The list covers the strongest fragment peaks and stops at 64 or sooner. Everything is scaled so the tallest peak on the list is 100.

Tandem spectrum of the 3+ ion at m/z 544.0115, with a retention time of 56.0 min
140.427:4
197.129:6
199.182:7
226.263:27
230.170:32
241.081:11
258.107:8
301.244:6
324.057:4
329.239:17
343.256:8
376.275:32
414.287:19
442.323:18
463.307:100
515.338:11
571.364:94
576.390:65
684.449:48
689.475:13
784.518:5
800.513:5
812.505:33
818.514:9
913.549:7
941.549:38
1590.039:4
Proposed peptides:
1. [TMT6plex]-VIELQEIISK[TMT6plex] (0.99)
PTMs: a TMT 6/10/11-plex tag on the N-terminus and a TMT 6/10/11-plex tag on K10
Molecular formula: C69[13C]8H134N14[15N]2O21
Error: +0.5 ppm
Explained intensity: 83%
Bond coverage: 9 of 9
Taxon: Homo sapiens
Measured neutral mass: 1629.013 Da
Fragment assignments:
230.17 intact tag
258.11 QE internal
301.24 a1+
329.24 b1+
376.28 y1+
442.32 b2+
463.31 y2+
571.36 b3+
576.39 y3+
684.45 b4+
689.48 y4+
800.51 y5-H2O+
812.51 b5+
818.51 y5+
913.55 a6+
941.55 b6+

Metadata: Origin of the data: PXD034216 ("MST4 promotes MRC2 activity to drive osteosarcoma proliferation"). Sample: Homo sapiens. Sample conditions: strain: SaOS-2; material: osteosarcoma cells; tmt mix: MST4 overexpression and empty vector control, three replicates each. The protease used was trypsin. Spectra were acquired by HCD fragmentation; the instrument was Orbitrap Fusion.